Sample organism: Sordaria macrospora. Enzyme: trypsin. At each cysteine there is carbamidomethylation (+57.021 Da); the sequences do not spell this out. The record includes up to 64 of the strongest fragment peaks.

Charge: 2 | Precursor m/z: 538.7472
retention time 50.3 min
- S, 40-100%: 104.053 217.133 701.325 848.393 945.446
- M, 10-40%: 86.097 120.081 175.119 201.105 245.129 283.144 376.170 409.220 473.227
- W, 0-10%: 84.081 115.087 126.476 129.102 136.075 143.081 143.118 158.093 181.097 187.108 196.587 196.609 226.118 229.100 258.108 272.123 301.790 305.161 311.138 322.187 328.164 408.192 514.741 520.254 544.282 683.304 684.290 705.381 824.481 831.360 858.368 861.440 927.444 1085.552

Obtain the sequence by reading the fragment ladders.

Neutral mass 1075.480 Da (precursor m/z 538.7472, 2+).

y ladder as read from the C-terminus, with water plus a proton (19.018) as the base:
y1 175.119: +156.101 = R
y2 322.187: +147.068 = F
y3 409.220: +87.033 = S
y5 701.325: +292.105 = possibly E + Y (order not shown)
y6 848.393: +147.068 = F
y7 945.446: +97.053 = P
Intact peptide (MH+) less the final y ion: 131.04 = M

b series, N-terminal end first, starting from the mass of a proton (1.007):
b2 229.100: +228.093 = possibly D + L/I, or E + V, or M + P, or N + N (order not shown)
b3 376.170: +147.070 = F

These steps get as far as MPF<gap 292.105>SFR, leaving the gaps open.

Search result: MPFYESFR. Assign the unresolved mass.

The gap of 292.105 is YE, calculated 292.106.
Total: 1075.480 Da calculated, 1075.480 Da from the precursor.

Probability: 0.99
Identified fragments: 104.053: immonium M, 120.081: immonium F, 136.075: immonium Y, 158.093: y1-NH3, 175.119: y1, 201.105: a2, 217.133: int PF-CO, 229.100: b2, 245.129: int PF, 283.144: int FY-CO, 305.161: y2-NH3, 311.138: int FY, 322.187: y2, 376.170: b3, 408.192: int PFY, 409.220: y3, 473.227: y7(2+), 520.254: y4-H2O, 701.325: y5, 831.360: y6-NH3, 848.393: y6, 927.444: y7-H2O, 945.446: y7